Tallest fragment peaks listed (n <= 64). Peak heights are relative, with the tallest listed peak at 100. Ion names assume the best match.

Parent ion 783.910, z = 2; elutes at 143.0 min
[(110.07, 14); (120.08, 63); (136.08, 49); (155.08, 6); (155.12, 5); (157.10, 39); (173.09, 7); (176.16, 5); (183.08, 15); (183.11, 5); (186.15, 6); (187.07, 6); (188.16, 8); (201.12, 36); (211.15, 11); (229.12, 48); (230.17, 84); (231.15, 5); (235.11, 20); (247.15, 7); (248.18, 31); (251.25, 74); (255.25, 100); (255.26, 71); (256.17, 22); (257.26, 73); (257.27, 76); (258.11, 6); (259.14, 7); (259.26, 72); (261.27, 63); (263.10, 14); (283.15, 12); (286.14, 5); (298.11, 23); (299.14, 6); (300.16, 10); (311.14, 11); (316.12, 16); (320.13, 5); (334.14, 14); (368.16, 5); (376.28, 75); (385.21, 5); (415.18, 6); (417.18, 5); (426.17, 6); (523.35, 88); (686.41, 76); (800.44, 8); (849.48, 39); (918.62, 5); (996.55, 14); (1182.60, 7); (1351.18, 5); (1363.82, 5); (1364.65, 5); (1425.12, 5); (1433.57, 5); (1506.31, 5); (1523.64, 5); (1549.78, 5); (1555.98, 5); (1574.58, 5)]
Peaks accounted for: immonium F = 120.08, immonium Y = 136.08, b2 = 157.10, intact tag = 230.17, b3 = 256.17, int. EAD-H2O = 298.11, int. VEA = 300.16, int. EAD = 316.12, int. ADF = 334.14, y1 = 376.28, b4 = 385.21, int. VEAD = 415.18, int. DFY = 426.17, y2 = 523.35, y3 = 686.41, y4 = 849.48, y5 = 996.55, y7 = 1182.60
Proposed peptide: GVVEADFYYFK[+229.1629]
Certainty: near certain, 99%
Share of listed intensity explained: 41%; Backbone bonds with an ion: 8 of 10; Species: Mytilus galloprovincialis

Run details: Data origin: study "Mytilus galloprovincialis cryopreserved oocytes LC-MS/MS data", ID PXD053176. The origin of the sample is Mytilus galloprovincialis. Recorded for this sample: material: oocytes; multiplexed conditions: seawater control, DMSO 1.5 M, ethylene glycol 1.5 M, each cryoprotectant with flash freezing or monitored slow freezing; fraction: 8. The digesting enzyme was trypsin. Acquisition instrument: LTQ Orbitrap Elite.